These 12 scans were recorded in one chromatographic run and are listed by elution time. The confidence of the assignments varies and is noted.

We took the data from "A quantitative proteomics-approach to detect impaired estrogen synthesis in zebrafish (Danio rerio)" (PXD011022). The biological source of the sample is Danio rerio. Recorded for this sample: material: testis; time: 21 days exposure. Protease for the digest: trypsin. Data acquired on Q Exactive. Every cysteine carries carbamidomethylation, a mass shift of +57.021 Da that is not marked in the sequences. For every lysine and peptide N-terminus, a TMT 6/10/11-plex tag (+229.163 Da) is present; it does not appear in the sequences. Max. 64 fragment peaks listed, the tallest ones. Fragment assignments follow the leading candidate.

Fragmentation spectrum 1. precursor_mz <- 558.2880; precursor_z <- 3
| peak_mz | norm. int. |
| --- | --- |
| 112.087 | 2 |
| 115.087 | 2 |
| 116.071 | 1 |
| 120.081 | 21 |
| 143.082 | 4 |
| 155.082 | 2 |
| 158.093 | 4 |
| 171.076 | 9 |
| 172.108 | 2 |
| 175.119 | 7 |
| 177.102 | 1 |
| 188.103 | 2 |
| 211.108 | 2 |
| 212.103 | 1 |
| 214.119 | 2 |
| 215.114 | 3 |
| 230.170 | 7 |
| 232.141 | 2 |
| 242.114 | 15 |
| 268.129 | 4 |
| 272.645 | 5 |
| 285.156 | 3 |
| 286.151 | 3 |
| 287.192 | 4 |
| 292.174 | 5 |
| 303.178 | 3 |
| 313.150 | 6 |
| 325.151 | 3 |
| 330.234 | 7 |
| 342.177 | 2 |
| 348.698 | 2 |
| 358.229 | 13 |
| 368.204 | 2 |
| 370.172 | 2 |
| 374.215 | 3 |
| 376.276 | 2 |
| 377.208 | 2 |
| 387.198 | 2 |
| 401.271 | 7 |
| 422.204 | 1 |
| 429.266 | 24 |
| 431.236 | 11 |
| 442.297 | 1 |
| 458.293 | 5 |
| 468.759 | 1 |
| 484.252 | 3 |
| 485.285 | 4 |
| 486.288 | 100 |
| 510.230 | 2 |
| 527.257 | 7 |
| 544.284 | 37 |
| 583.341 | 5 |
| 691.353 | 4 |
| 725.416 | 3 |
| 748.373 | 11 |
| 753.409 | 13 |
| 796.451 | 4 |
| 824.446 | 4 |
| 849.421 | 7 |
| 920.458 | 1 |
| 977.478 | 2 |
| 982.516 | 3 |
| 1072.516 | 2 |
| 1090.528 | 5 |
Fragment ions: 175.12 (y1 +R) | 232.14 (y2 +G) | 303.18 (y3 +A) | 374.22 (y4 +A) | 431.24 (y5 +G) | 544.28 (y6 +P(ox)) | 272.65 (y6++) | 691.35 (y7 +F) | 748.37 (y8 +G) | 849.42 (y9 +T) | 920.46 (y10 +A) | 977.48 (y11 +G) | 1090.53 (y12 +P(ox)) | 287.19 (b1 +G) | 358.23 (b2 +A) | 429.27 (b3 +A) | 486.29 (b4 +G) | 583.34 (b5 +P) | 753.41 (b7 +P(ox)G) | 824.45 (b8 +A) | 982.52 (b10 +TG) | 158.09 (y1-NH3) | 215.11 (y2-NH3) | 286.15 (y3-NH3) | 527.26 (y6-NH3) | 1072.52 (y12-H2O) | 330.23 (a2) | 401.27 (a3) | 458.29 (a4) | 725.42 (a7) | 796.45 (a8) | 115.09 (internal-AA-CO) | 143.08 (internal-AA) | 155.08 (internal-GP) | 171.08 (internal-P(ox)G) | 211.11 (internal-PP(ox)) | 242.11 (internal-P(ox)GA) | 268.13 (internal-GPP(ox)) | 313.15 (internal-P(ox)GAA) | 325.15 (internal-GPP(ox)G) | 370.17 (internal-P(ox)GAAG) | 112.09 (imm. R-NH3) | 120.08 (imm. F) | 230.17 (cleaved tag)
Peptide call: GAAGPP(ox)GATGFP(ox)GAAGR 90%
Modifications: oxidation on P6 and oxidation on P12 | Monoisotopic mass: 1671.8532 Da | Taxon: Danio rerio | Observed mass: 1671.842 Da | Residues the ladder does not order: none

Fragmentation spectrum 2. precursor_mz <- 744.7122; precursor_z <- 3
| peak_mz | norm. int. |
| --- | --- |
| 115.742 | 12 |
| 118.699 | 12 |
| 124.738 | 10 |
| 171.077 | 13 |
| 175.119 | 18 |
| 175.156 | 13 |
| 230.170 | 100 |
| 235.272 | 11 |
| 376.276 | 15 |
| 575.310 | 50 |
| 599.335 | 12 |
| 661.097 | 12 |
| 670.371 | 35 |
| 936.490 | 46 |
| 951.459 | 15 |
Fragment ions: 175.12 (y1 +R) | 936.49 (y10) | 575.31 (y12++ +GR) | 951.46 (y21++) | 599.34 (b5) | 670.37 (b6 +A) | 171.08 (internal-P(ox)G) | 230.17 (cleaved tag)
Peptide call: TGPGGAP(ox)GQDGRP(ox)GPP(ox)GPVGAR 30% or something else 70%
Observed mass: 2231.115 Da

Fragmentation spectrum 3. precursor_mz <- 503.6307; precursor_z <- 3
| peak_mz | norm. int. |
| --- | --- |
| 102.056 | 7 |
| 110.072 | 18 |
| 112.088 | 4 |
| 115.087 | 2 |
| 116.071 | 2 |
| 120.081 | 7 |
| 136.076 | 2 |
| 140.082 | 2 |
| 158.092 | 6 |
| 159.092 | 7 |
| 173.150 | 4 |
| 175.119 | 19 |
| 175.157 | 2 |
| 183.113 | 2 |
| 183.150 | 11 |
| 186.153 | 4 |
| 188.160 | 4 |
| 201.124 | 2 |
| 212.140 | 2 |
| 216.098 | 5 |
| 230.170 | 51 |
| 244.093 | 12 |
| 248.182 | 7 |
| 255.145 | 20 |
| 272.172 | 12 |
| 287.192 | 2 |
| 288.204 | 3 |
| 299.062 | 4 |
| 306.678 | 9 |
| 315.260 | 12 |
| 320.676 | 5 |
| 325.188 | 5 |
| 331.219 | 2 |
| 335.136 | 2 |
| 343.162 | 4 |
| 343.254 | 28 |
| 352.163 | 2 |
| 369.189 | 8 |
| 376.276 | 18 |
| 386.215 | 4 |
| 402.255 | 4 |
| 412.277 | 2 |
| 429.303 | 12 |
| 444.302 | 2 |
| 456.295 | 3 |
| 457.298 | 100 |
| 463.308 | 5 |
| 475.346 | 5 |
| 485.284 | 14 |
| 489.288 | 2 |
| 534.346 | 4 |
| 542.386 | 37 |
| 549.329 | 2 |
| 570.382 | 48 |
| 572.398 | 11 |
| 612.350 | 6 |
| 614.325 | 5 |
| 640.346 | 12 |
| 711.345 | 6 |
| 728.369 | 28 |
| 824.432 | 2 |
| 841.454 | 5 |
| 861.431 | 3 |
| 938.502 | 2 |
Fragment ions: 175.12 (y1 +R) | 272.17 (y2 +P) | 386.22 (y3 +N) | 485.28 (y4 +V) | 614.33 (y5 +E) | 728.37 (y6 +N) | 841.45 (y7 +I) | 938.50 (y8 +P) | 343.25 (b1 +L) | 457.30 (b2 +N) | 570.38 (b3 +I) | 158.09 (y1-NH3) | 255.15 (y2-NH3) | 369.19 (y3-NH3) | 711.35 (y6-NH3) | 824.43 (y7-NH3) | 315.26 (a1) | 429.30 (a2) | 542.39 (a3) | 216.10 (internal-NE-CO) | 244.09 (internal-NE) | 325.19 (internal-NIP) | 343.16 (internal-NEV) | 102.06 (imm. E) | 112.09 (imm. R-NH3) | 230.17 (cleaved tag)
Peptide call: LNIPINEVNPR via the M+1 peak 99%
Modifications: only the fixed ones | Monoisotopic mass: 1506.8721 Da | Taxon: Danio rerio | Observed mass: 1507.870 Da (M+1 peak) | Residues the ladder does not order: none

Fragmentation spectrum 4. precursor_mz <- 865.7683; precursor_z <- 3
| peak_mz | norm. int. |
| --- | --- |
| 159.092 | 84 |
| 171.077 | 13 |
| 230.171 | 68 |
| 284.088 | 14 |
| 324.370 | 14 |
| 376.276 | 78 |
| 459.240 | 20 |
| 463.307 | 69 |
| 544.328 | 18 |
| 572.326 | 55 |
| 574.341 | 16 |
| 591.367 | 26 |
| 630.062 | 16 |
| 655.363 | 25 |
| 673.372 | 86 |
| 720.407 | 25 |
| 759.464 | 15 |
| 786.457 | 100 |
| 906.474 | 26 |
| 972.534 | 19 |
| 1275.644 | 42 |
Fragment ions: 376.28 (y1 +K) | 463.31 (y2 +S) | 591.37 (y3 +Q) | 720.41 (y4 +E) | 906.47 (y6 +GE) | 459.24 (b2 +DN) | 572.33 (b3 +L) | 673.37 (b4 +T) | 786.46 (b5 +L) | 972.53 (b6 +W) | 1275.64 (b9 +TSD) | 574.34 (y3-NH3) | 655.36 (b4-H2O) | 544.33 (a3) | 159.09 (imm. W) | 230.17 (cleaved tag)
Peptide call: DNLTLWTSDIQGDGEEQSK via the M+1 peak 99%
Modifications: only the fixed ones | Monoisotopic mass: 2593.2913 Da | Taxon: Danio rerio | Observed mass: 2594.283 Da (M+1 peak) | Residues the ladder does not order: D1-N2, T7-D9, I10-D13, G14-E15

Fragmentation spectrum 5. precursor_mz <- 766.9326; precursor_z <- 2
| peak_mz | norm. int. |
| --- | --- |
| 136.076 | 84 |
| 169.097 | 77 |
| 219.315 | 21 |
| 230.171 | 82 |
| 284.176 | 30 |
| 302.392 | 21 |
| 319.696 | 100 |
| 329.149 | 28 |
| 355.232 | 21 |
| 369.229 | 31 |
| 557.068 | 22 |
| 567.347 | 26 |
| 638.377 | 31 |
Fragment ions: 329.15 (y2 +YF) | 567.35 (b3 +VTH) | 638.38 (b4 +A) | 136.08 (imm. Y) | 230.17 (cleaved tag)
Peptide call: VTHAVVTVPAYF 80% or something else 20%
Observed mass: 1531.851 Da

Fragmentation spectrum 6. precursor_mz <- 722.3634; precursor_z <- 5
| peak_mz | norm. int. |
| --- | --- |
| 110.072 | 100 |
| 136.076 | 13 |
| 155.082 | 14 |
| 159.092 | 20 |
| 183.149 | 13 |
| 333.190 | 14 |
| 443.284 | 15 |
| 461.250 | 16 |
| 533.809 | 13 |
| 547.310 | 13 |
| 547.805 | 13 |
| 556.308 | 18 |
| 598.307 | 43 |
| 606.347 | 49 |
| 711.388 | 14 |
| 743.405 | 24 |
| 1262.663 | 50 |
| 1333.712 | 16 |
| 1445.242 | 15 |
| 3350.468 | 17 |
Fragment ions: 333.19 (y3 +GTR) | 461.25 (y4 +Q) | 598.31 (y5 +H) | 711.39 (y6 +I) | 1262.66 (y10) | 1333.71 (y11 +A) | 443.28 (b2 +VN) | 606.35 (b3 +Y) | 743.41 (b4 +H) | 556.31 (b8++) | 547.31 (b8-H2O++) | 547.81 (b8-NH3++) | 155.08 (internal-GP) | 110.07 (imm. H) | 136.08 (imm. Y) | 159.09 (imm. W)
Peptide call: VNYHTGPIVWGEPGTN(deam)GQHAFYQLIHQGTR 80% or something else 20%
Observed mass: 3606.781 Da

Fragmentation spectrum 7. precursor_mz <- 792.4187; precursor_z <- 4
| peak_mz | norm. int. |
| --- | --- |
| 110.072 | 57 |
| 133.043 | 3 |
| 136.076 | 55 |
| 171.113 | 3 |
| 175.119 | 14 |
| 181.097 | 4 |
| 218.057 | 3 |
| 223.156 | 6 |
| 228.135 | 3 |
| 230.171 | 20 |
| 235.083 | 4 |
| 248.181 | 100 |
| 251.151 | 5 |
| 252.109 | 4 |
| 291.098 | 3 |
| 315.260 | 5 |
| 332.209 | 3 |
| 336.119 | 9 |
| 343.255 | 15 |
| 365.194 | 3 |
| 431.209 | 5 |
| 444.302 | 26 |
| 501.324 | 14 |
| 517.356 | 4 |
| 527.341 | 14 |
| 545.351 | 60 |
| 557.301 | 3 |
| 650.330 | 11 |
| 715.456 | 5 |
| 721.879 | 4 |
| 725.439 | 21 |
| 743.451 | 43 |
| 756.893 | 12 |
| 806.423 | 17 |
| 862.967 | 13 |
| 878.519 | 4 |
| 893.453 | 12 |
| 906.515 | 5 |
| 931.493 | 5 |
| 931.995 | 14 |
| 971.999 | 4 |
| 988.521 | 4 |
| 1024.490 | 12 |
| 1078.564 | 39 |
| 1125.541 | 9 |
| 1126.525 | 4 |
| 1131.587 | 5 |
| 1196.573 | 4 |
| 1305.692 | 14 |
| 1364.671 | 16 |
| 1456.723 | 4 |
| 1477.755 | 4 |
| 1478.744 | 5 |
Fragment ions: 756.89 (y14++) | 806.42 (y15++ +V) | 862.97 (y16++ +L) | 931.49 (y17++ +H) | 988.52 (y18++ +N) | 343.26 (b1 +L) | 444.30 (b2 +T) | 545.35 (b3 +T) | 743.45 (b5 +PT) | 906.52 (b6 +Y) | 1078.56 (b8 +GD) | 1305.69 (b10 +LN) | 721.88 (b11++ +H) | 527.34 (b3-H2O) | 725.44 (b5-H2O) | 315.26 (a1) | 517.36 (a3) | 715.46 (a5) | 878.52 (a6) | 223.16 (internal-HL-CO) | 228.14 (internal-LN) | 251.15 (internal-HL) | 252.11 (internal-NH) | 336.12 (internal-YGD) | 365.19 (internal-LNH) | 110.07 (imm. H) | 136.08 (imm. Y) | 230.17 (cleaved tag)
Peptide call: LTTPTYGDLNHLVSLTM(ox)SGVTTSLRFP 70% or LTTPTYGDLNHLVSLTMSGVTTSLRFP(ox) 15%
Localization is not certain.
Taxon: Danio rerio | Observed mass: 3165.646 Da

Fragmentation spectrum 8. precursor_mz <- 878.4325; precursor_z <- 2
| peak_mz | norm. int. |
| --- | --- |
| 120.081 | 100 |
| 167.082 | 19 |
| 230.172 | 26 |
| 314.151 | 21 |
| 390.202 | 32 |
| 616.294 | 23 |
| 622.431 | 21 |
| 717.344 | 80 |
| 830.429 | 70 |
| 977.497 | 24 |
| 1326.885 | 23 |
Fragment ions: 390.20 (b1 +C) | 616.29 (b3 +PE) | 717.34 (b4 +T) | 830.43 (b5 +L) | 977.50 (b6 +F) | 120.08 (imm. F) | 230.17 (cleaved tag)
Peptide call: CPETLFQPSFIGM 90%
Modifications: only the fixed ones | Monoisotopic mass: 1754.8575 Da | Observed mass: 1754.850 Da | Residues the ladder does not order: P2-E3, Q7-M13

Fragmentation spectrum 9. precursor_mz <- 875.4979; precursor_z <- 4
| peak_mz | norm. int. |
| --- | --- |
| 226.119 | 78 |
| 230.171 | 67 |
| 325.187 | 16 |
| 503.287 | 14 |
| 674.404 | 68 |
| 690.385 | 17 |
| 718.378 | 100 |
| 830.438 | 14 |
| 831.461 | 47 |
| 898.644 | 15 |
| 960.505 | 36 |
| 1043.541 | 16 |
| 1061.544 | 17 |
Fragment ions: 674.40 (y4) | 503.29 (b3 +MAA) | 718.38 (b5 +SQ) | 831.46 (b6 +L) | 960.51 (b7 +E) | 1061.54 (b8 +T) | 1043.54 (b8-H2O) | 690.39 (a5) | 226.12 (internal-PQ) | 325.19 (internal-PQV) | 230.17 (cleaved tag)
Peptide call: MAASQLETLCPQVINAALALAAKPNSK via the M+1 peak 60% or something else 40%
Observed mass: 3497.962 Da (M+1 peak)

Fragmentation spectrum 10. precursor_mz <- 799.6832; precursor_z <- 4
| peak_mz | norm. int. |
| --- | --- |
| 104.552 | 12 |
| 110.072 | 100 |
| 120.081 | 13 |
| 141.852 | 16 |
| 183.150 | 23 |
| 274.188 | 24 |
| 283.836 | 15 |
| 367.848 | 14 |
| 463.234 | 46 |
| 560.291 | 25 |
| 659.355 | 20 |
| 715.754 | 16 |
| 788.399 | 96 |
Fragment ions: 274.19 (y2 +VR) | 560.29 (b3 +DNT) | 659.36 (b4 +V) | 788.40 (b5 +E) | 463.23 (b6++ +H) | 110.07 (imm. H) | 120.08 (imm. F)
Peptide call: DNTVEHLLPLFLAQLKDECPEVR via the M+1 peak 60% or something else 40%
Observed mass: 3194.704 Da (M+1 peak)

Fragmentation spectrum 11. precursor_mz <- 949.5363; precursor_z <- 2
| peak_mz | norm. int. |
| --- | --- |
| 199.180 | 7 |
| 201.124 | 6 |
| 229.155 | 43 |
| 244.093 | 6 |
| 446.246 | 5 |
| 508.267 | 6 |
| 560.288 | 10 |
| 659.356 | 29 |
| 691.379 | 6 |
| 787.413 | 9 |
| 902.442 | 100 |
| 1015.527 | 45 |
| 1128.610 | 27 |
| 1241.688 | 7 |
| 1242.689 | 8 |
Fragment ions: 229.16 (y2 +PL) | 446.25 (b2 +SE) | 560.29 (b3 +N) | 659.36 (b4 +V) | 787.41 (b5 +Q) | 902.44 (b6 +D) | 1015.53 (b7 +L) | 1128.61 (b8 +L) | 1241.69 (b9 +L) | 201.12 (internal-VT) | 244.09 (internal-EN) | 1242.69 (b9 13C)
Peptide call: SENVQDLLLLDVTPL 99%
Modifications: only the fixed ones | Monoisotopic mass: 1897.0611 Da | Observed mass: 1897.058 Da | Residues the ladder does not order: S1-E2, L10-T13, P14-L15

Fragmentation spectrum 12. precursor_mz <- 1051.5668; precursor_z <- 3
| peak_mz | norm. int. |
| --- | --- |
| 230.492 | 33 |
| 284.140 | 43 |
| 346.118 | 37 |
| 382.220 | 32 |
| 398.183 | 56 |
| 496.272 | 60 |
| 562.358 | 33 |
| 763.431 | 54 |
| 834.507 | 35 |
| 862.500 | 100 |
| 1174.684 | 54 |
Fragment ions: 562.36 (y2 +WK) | 1174.68 (y8) | 496.27 (b2 +HE) | 763.43 (b5 +PIG) | 382.22 (b5++) | 862.50 (b6 +V) | 834.51 (a6) | 284.14 (internal-PW) | 346.12 (internal-CGQ) | 398.18 (internal-PWN)
Peptide call: HEPIGVCGQIIPWNFPLVMTAWK via the M+1 peak 60% or something else 40%
Observed mass: 3151.679 Da (M+1 peak)